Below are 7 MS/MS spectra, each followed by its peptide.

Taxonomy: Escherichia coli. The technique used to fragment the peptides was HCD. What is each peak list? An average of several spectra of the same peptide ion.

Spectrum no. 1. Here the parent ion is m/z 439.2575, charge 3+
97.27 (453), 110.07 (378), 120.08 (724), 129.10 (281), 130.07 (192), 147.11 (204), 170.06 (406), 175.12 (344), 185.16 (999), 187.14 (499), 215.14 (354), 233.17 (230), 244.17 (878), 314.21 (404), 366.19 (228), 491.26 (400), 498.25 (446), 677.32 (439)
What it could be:
1) TLVLVIGESTQR (0.90)
Modified residues: none
Share of listed intensity explained: 31%
Cleavages seen: 5 of 11
Fragment matches:
97.27 453 n/a
110.07 378 n/a
120.08 724 n/a
129.10 281 n/a
130.07 192 n/a
147.11 204 n/a
170.06 406 n/a
175.12 344 y1
185.16 999 n/a
187.14 499 a2
215.14 354 b2
233.17 230 n/a
244.17 878 n/a
314.21 404 b3
366.19 228 n/a
491.26 400 y4
498.25 446 n/a
677.32 439 y6

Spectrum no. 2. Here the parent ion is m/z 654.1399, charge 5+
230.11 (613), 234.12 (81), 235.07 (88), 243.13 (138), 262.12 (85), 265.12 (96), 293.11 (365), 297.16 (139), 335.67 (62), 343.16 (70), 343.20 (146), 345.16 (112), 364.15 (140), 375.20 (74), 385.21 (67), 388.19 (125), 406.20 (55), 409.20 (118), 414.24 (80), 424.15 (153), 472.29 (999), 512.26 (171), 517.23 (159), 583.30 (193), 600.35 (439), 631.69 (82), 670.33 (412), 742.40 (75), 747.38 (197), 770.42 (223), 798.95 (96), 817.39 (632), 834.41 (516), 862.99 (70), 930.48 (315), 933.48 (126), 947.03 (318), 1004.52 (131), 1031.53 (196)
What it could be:
1) TQLAIGKPAPLGAHYDGQGVNFTLFSAHAER (0.90)
Modified residues: none
Share of listed intensity explained: 37%
Cleavages seen: 10 of 30
Fragment matches:
230.11 613 b2
234.12 81 n/a
235.07 88 n/a
243.13 138 n/a
262.12 85 n/a
265.12 96 n/a
293.11 365 n/a
297.16 139 n/a
335.67 62 y6²⁺
343.16 70 n/a
343.20 146 b3
345.16 112 n/a
364.15 140 n/a
375.20 74 y3
385.21 67 n/a
388.19 125 n/a
406.20 55 n/a
409.20 118 y7²⁺
414.24 80 b4
424.15 153 n/a
472.29 999 n/a
512.26 171 y4
517.23 159 n/a
583.30 193 y5
600.35 439 n/a
631.69 82 n/a
670.33 412 y6
742.40 75 n/a
747.38 197 n/a
770.42 223 n/a
798.95 96 n/a
817.39 632 y7
834.41 516 n/a
862.99 70 n/a
930.48 315 y8
933.48 126 n/a
947.03 318 n/a
1004.52 131 n/a
1031.53 196 y9

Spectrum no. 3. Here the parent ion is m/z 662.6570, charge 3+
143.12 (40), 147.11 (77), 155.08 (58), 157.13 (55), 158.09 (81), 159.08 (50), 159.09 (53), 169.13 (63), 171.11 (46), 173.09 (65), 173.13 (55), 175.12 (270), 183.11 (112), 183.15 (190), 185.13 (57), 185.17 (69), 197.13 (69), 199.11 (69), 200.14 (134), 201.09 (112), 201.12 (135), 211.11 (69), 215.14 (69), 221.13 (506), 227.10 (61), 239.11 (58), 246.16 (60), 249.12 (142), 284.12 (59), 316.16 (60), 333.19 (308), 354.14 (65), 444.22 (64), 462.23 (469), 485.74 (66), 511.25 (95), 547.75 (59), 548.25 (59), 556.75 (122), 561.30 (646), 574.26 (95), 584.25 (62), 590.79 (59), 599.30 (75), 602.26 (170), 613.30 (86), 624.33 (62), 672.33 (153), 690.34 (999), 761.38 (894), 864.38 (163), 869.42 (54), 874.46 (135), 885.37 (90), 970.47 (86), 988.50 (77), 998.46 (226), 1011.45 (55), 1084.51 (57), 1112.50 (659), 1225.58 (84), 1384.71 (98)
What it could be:
1) TFDTHPEGLNLAEVESAR (0.99)
Modified residues: none
Share of listed intensity explained: 83%
Cleavages seen: 12 of 17
Fragment matches:
143.12 40 int(GL-CO)
147.11 77 n/a
155.08 58 n/a
157.13 55 int(LA-CO)
158.09 81 y1-NH3
159.08 50 int(SA)
159.09 53 n/a
169.13 63 n/a
171.11 46 int(GL)
173.09 65 int(AE-CO)
173.13 55 n/a
175.12 270 y1
183.11 112 n/a
183.15 190 n/a
185.13 57 int(LA)
185.17 69 n/a
197.13 69 n/a
199.11 69 int(PE-CO)
200.14 134 n/a
201.09 112 int(AE)
201.12 135 n/a
211.11 69 n/a
215.14 69 n/a
221.13 506 a2
227.10 61 int(PE)
239.11 58 int(TH)
246.16 60 y2
249.12 142 b2
284.12 59 int(PEG)
316.16 60 y3-NH3
333.19 308 y3
354.14 65 int(DTH)
444.22 64 y4-H2O
462.23 469 y4
485.74 66 n/a
511.25 95 int(PEGLN)
547.75 59 b10-H2O²⁺
548.25 59 b10-NH3²⁺
556.75 122 b10²⁺
561.30 646 y5
574.26 95 a5
584.25 62 b5-H2O
590.79 59 n/a
599.30 75 n/a
602.26 170 b5
613.30 86 b11²⁺
624.33 62 int(PEGLNL)
672.33 153 y6-H2O
690.34 999 y6
761.38 894 y7
864.38 163 n/a
869.42 54 y16²⁺
874.46 135 y8
885.37 90 b8
970.47 86 a9
988.50 77 y9
998.46 226 b9
1011.45 55 n/a
1084.51 57 a10
1112.50 659 b10
1225.58 84 b11
1384.71 98 y13

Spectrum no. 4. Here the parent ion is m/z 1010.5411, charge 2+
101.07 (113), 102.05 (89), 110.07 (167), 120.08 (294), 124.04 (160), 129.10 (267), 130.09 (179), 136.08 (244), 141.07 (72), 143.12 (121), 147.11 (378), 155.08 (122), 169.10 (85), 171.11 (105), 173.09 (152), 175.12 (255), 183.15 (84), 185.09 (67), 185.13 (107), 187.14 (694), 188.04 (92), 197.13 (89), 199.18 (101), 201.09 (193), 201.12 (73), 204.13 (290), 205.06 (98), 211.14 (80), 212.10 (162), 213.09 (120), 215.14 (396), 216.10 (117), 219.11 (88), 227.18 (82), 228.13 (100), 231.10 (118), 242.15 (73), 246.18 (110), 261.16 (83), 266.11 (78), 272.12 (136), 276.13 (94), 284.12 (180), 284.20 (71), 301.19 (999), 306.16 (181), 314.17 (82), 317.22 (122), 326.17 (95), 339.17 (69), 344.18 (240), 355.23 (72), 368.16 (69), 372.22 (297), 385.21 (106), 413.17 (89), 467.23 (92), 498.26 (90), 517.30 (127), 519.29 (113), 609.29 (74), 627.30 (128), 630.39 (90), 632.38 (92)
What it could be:
1) TIEATELFQQAGVLFAPGK (0.90)
Modified residues: none
Share of listed intensity explained: 61%
Cleavages seen: 8 of 18
Fragment matches:
101.07 113 imm(Q)
102.05 89 imm(E)
110.07 167 n/a
120.08 294 imm(F)
124.04 160 n/a
129.10 267 y1-H2O
130.09 179 y1-NH3
136.08 244 n/a
141.07 72 n/a
143.12 121 n/a
147.11 378 y1
155.08 122 int(PG)
169.10 85 int(AP)
171.11 105 n/a
173.09 152 int(AT)
175.12 255 n/a
183.15 84 n/a
185.09 67 n/a
185.13 107 n/a
187.14 694 a2
188.04 92 n/a
197.13 89 b2-H2O
199.18 101 n/a
201.09 193 int(EA)
201.12 73 n/a
204.13 290 y2
205.06 98 n/a
211.14 80 n/a
212.10 162 n/a
213.09 120 int(TE-H2O)
215.14 396 b2
216.10 117 n/a
219.11 88 int(FA)
227.18 82 n/a
228.13 100 int(AGV)
231.10 118 int(TE)
242.15 73 n/a
246.18 110 n/a
261.16 83 int(LF)
266.11 78 n/a
272.12 136 n/a
276.13 94 int(FQ)
284.12 180 n/a
284.20 71 n/a
301.19 999 y3
306.16 181 n/a
314.17 82 int(IEA)
317.22 122 n/a
326.17 95 b3-H2O
339.17 69 n/a
344.18 240 b3
355.23 72 n/a
368.16 69 n/a
372.22 297 y4
385.21 106 n/a
413.17 89 n/a
467.23 92 n/a
498.26 90 b5-H2O
517.30 127 n/a
519.29 113 y5
609.29 74 n/a
627.30 128 b6-H2O
630.39 90 n/a
632.38 92 y6

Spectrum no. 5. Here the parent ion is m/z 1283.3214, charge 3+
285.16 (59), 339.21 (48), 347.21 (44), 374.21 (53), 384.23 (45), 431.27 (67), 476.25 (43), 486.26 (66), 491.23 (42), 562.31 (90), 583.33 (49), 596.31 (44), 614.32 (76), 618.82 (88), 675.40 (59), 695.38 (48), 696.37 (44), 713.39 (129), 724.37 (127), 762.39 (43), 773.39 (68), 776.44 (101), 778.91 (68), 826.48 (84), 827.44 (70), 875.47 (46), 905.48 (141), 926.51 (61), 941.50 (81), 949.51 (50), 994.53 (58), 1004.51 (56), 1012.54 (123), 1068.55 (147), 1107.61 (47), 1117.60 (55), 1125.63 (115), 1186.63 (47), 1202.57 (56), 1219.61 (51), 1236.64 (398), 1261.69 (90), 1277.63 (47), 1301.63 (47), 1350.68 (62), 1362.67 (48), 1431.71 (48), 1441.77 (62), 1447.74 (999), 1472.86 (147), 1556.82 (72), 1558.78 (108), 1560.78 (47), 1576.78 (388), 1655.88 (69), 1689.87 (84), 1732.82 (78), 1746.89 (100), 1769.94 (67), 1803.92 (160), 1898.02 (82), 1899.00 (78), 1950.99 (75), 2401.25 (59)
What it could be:
1) TGVLDQVLDALKGMDVLEFGGIEPNPAYETLMNAVK (0.99)
Modified residues: none
Share of listed intensity explained: 77%
Cleavages seen: 24 of 35
Fragment matches:
285.16 59 int(NAV)
339.21 48 n/a
347.21 44 n/a
374.21 53 n/a
384.23 45 n/a
431.27 67 y4
476.25 43 n/a
486.26 66 b5
491.23 42 n/a
562.31 90 y5
583.33 49 n/a
596.31 44 b6-H2O
614.32 76 b6
618.82 88 y11²⁺
675.40 59 y6
695.38 48 b7-H2O
696.37 44 b7-NH3
713.39 129 b7
724.37 127 y13²⁺
762.39 43 n/a
773.39 68 n/a
776.44 101 y7
778.91 68 b15²⁺
826.48 84 b8
827.44 70 n/a
875.47 46 n/a
905.48 141 y8
926.51 61 n/a
941.50 81 b9
949.51 50 b18²⁺
994.53 58 b10-H2O
1004.51 56 n/a
1012.54 123 b10
1068.55 147 y9
1107.61 47 b11-H2O
1117.60 55 n/a
1125.63 115 b11
1186.63 47 n/a
1202.57 56 n/a
1219.61 51 y11-NH3
1236.64 398 y11
1261.69 90 n/a
1277.63 47 n/a
1301.63 47 n/a
1350.68 62 y12
1362.67 48 n/a
1431.71 48 n/a
1441.77 62 b14
1447.74 999 y13
1472.86 147 n/a
1556.82 72 b15
1558.78 108 y14-H2O
1560.78 47 n/a
1576.78 388 y14
1655.88 69 b16
1689.87 84 y15
1732.82 78 n/a
1746.89 100 y16
1769.94 67 n/a
1803.92 160 y17
1898.02 82 b18
1899.00 78 b18 13C
1950.99 75 y18
2401.25 59 b23

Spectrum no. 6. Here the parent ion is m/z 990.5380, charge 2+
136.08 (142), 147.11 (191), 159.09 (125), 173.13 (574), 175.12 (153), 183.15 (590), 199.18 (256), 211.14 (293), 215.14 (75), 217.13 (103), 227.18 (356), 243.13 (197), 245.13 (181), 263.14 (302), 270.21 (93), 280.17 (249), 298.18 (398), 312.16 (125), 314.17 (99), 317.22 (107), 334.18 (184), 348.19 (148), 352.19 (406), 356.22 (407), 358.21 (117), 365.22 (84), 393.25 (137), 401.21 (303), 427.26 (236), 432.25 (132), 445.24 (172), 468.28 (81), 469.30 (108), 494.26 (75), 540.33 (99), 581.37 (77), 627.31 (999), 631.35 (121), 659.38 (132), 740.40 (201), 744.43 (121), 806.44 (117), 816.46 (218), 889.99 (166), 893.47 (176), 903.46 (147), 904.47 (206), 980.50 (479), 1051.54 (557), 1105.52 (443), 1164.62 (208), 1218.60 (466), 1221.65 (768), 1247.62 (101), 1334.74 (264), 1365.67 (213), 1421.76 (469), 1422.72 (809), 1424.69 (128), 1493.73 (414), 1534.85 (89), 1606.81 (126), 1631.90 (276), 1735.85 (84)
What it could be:
1) TVFPISLGLASSFN(+0.98)LDAVK (0.90)
Modified residues: deamidation on N14
Share of listed intensity explained: 8%
Cleavages seen: 5 of 18
Fragment matches:
136.08 142 n/a
147.11 191 y1
159.09 125 n/a
173.13 574 a2
175.12 153 n/a
183.15 590 n/a
199.18 256 n/a
211.14 293 n/a
215.14 75 n/a
217.13 103 n/a
227.18 356 n/a
243.13 197 n/a
245.13 181 n/a
263.14 302 n/a
270.21 93 n/a
280.17 249 n/a
298.18 398 n/a
312.16 125 n/a
314.17 99 n/a
317.22 107 y3
334.18 184 n/a
348.19 148 b3
352.19 406 n/a
356.22 407 n/a
358.21 117 n/a
365.22 84 n/a
393.25 137 n/a
401.21 303 n/a
427.26 236 n/a
432.25 132 y4
445.24 172 b4
468.28 81 n/a
469.30 108 n/a
494.26 75 n/a
540.33 99 n/a
581.37 77 n/a
627.31 999 n/a
631.35 121 n/a
659.38 132 n/a
740.40 201 n/a
744.43 121 n/a
806.44 117 n/a
816.46 218 n/a
889.99 166 n/a
893.47 176 n/a
903.46 147 n/a
904.47 206 n/a
980.50 479 n/a
1051.54 557 n/a
1105.52 443 n/a
1164.62 208 n/a
1218.60 466 n/a
1221.65 768 n/a
1247.62 101 n/a
1334.74 264 n/a
1365.67 213 n/a
1421.76 469 n/a
1422.72 809 n/a
1424.69 128 n/a
1493.73 414 n/a
1534.85 89 n/a
1606.81 126 n/a
1631.90 276 n/a
1735.85 84 n/a

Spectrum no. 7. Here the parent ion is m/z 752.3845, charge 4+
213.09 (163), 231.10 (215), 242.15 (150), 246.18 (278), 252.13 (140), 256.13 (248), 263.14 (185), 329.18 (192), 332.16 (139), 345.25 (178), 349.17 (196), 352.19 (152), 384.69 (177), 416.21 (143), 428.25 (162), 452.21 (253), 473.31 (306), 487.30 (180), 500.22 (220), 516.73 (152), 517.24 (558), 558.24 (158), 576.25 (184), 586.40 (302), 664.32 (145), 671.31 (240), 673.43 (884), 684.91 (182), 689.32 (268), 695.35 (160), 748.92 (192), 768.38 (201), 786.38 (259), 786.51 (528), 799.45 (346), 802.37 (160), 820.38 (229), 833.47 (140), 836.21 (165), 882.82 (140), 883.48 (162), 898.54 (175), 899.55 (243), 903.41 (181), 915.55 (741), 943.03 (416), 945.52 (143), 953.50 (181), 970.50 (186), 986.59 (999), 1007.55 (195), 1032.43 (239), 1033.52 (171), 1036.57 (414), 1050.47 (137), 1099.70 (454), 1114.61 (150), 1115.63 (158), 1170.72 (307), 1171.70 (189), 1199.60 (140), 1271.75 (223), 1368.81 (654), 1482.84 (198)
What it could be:
1) TTAAAC(+57.02)LMTEAPSFAN(+0.98)PTALAELSIQVVK (0.99)
Modified residues: carbamidomethylation on C6 and deamidation on N16
Share of listed intensity explained: 58%
Cleavages seen: 17 of 28
Fragment matches:
213.09 163 int(N(+0.98)P)
231.10 215 int(TE)
242.15 150 int(IQ)
246.18 278 y2
252.13 140 n/a
256.13 248 b3-H2O
263.14 185 n/a
329.18 192 int(SIQ)
332.16 139 int(PSF)
345.25 178 y3
349.17 196 n/a
352.19 152 n/a
384.69 177 n/a
416.21 143 b5
428.25 162 int(SIQV)
452.21 253 n/a
473.31 306 y4
487.30 180 n/a
500.22 220 n/a
516.73 152 n/a
517.24 558 n/a
558.24 158 b6-H2O
576.25 184 b6
586.40 302 y5
664.32 145 n/a
671.31 240 b7-H2O
673.43 884 y6
684.91 182 y13²⁺
689.32 268 b7
695.35 160 n/a
748.92 192 n/a
768.38 201 n/a
786.38 259 n/a
786.51 528 y7
799.45 346 n/a
802.37 160 b8-H2O
820.38 229 b8
833.47 140 n/a
836.21 165 n/a
882.82 140 n/a
883.48 162 n/a
898.54 175 y8-NH3
899.55 243 n/a
903.41 181 b9-H2O
915.55 741 y8
943.03 416 n/a
945.52 143 n/a
953.50 181 n/a
970.50 186 n/a
986.59 999 y9
1007.55 195 n/a
1032.43 239 b10-H2O
1033.52 171 n/a
1036.57 414 n/a
1050.47 137 b10
1099.70 454 y10
1114.61 150 n/a
1115.63 158 n/a
1170.72 307 y11
1171.70 189 n/a
1199.60 140 n/a
1271.75 223 y12
1368.81 654 y13
1482.84 198 n/a